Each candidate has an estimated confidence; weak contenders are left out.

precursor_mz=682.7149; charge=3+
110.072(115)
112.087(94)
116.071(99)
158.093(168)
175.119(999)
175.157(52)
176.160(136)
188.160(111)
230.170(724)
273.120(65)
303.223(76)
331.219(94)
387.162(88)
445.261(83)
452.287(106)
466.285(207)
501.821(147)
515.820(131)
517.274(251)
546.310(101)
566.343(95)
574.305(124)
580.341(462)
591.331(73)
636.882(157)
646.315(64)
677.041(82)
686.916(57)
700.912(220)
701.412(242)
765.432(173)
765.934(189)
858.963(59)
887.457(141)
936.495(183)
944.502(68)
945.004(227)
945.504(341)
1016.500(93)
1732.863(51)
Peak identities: immonium R-NH3 (112.087) | y1-NH3 (158.093) | y1 (175.119) | cleaved tag (230.170) | y2-NH3 (273.120) | a1 (303.223) | b1 (331.219) | y3-NH3 (387.162) | b2 (445.261) | b4^2 (466.285) | b5^2 (515.820) | y4 (517.274) | a3 (546.310) | b3 (574.305) | b6^2 (580.341) | b7^2 (636.882) | y5 (646.315) | precursor-NH3^3 (677.041) | b8^2 (700.912) | b8^2 M+1 (701.412) | b9^2 (765.432) | b9^2 M+1 (765.934) | y7 (887.457) | y8 (1016.500)
Peptide matches:
* (tmt)-TNEK(tmt)VELQELNDR (0.99)
Mods: a TMT 6/10/11-plex tag on the N-terminus and a TMT 6/10/11-plex tag on K4; Bond coverage: 10 of 12; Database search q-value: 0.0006

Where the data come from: The sample under study is from Mus musculus. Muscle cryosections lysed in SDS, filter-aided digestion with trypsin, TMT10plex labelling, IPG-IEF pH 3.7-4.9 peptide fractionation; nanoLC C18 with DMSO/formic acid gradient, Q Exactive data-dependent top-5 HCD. Proteins were cut into peptides with trypsin. The measurements used Q Exactive as the mass spectrometer and HCD for fragmentation.